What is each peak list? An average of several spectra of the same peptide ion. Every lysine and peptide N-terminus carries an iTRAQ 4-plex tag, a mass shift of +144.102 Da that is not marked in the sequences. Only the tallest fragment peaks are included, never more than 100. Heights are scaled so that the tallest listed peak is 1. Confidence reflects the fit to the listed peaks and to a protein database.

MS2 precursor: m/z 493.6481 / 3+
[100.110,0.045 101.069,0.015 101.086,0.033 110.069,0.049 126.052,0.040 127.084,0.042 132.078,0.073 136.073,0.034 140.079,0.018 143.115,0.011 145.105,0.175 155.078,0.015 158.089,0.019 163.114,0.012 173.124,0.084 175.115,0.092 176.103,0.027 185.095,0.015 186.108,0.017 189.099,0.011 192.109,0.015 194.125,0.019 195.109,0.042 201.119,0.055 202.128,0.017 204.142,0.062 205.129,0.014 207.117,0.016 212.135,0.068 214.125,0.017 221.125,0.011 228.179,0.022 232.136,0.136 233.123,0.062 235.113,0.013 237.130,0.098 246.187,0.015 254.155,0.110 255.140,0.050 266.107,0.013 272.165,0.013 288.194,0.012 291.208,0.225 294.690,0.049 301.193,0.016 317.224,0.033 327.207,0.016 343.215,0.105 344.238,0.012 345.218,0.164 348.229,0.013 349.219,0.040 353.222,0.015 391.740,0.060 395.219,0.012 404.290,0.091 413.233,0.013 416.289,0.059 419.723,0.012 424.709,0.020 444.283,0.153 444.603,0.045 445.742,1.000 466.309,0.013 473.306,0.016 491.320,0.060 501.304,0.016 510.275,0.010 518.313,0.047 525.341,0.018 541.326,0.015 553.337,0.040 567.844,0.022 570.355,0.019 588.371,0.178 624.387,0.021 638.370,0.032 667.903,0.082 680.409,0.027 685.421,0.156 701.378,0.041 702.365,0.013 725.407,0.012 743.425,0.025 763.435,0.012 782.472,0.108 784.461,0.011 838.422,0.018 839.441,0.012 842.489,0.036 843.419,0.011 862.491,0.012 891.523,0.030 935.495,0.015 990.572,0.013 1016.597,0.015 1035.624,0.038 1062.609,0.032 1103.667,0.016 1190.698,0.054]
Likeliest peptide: SIVPRPPPSLK
Match probability: 99%
Mods: only the fixed ones | Bond coverage: 9 of 10 | Protein: Large ribosomal subunit protein uL29c (RPL29, Q9FJP3) | Position in protein: 145-155 | Taxon: Arabidopsis thaliana
Interpreted peaks: 291.208 -> y1; 588.371 -> y4; 145.105 -> intact tag; 345.218 -> b2; 685.421 -> y5; 444.283 -> b3; 232.136 -> b1; 782.472 -> y6; 343.215 -> y5++; 404.290 -> y2; 204.142 -> a1; 391.740 -> y6++; 491.320 -> y3; 416.289 -> a3; 294.690 -> y4++; 518.313 -> y8++; 349.219 -> b5++; 1035.624 -> y8; 317.224 -> a2; 680.409 -> b5-NH3; 567.844 -> y9++; 624.387 -> y10++; 570.355 -> y4-H2O; 473.306 -> y3-H2O; 327.207 -> b2-H2O; 353.222 -> internal VPR; 466.309 -> internal IVPR; 395.219 -> internal PPSL

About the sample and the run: The origin of the sample is Arabidopsis thaliana. The peptide ions were fragmented by HCD.